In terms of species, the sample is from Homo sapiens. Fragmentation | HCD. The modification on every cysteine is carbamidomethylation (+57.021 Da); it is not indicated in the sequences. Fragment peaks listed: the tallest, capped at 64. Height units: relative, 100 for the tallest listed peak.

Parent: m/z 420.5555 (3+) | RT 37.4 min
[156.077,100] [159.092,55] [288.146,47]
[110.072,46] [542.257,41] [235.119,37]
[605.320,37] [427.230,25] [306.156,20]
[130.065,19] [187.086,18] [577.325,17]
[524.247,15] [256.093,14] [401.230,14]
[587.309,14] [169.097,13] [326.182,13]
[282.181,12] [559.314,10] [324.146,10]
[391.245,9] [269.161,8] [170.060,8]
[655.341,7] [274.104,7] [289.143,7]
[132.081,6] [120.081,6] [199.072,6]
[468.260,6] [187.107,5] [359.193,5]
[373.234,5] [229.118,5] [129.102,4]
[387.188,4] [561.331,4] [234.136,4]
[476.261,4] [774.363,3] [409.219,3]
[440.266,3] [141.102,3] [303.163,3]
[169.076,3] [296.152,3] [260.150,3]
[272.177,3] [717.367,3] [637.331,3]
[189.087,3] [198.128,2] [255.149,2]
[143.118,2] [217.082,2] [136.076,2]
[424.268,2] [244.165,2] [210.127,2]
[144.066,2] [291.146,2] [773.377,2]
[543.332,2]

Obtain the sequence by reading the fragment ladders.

The 3+ precursor ion, m/z 420.5555, has neutral mass 1258.645 Da.

y-ion series, C-terminus onward, starting at 19.018 (water plus a proton):
y1 156.077: +137.059 = H
y2 269.161: +113.084 = L/I
y3 326.182: +57.021 = G
y4 427.230: +101.048 = T
y5 542.257: +115.027 = D
y6 655.341: +113.084 = L/I
What is left from the last y ion to MH+: 604.31 = an open gap

The b series goes from the N-terminus, and its starting value is a proton (1.007):
b2 235.119: +234.112 = a gap that may be A + Y, or F + S, or H + P (this step gives no order)
b3 306.156: +71.037 = A
b5 605.320: +299.164 = a gap that may be L/I + W (this step gives no order)

These steps get as far as {234.112}A{299.164}LDTGLH, leaving the gaps open. I and L are not distinguished.

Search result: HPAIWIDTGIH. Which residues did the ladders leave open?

234.112: HP, 234.112 by calculation
299.164: IW, 299.163 by calculation
Calculated mass 1258.646 Da; observed 1258.645 Da.

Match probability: 0.99
Interpreted peaks: 156.077 = y1 | 269.161 = y2 | 326.182 = y3 | 427.230 = y4 | 542.257 = y5 | 655.341 = y6 | 235.119 = b2 | 306.156 = b3 | 605.320 = b5 | 303.163 = b5^2+ | 409.219 = y4-H2O | 524.247 = y5-H2O | 637.331 = y6-H2O | 288.146 = b3-H2O | 401.230 = b4-H2O | 587.309 = b5-H2O | 577.325 = a5 | 141.102 = internal PA-CO | 169.097 = internal PA | 189.087 = internal DT-CO | 199.072 = internal DT-H2O | 217.082 = internal DT | 229.118 = internal ID | 256.093 = internal DTG-H2O | 274.104 = internal DTG | 282.181 = internal PAI | 387.188 = internal IDTG | 468.260 = internal PAIW | 110.072 = immonium H | 159.092 = immonium W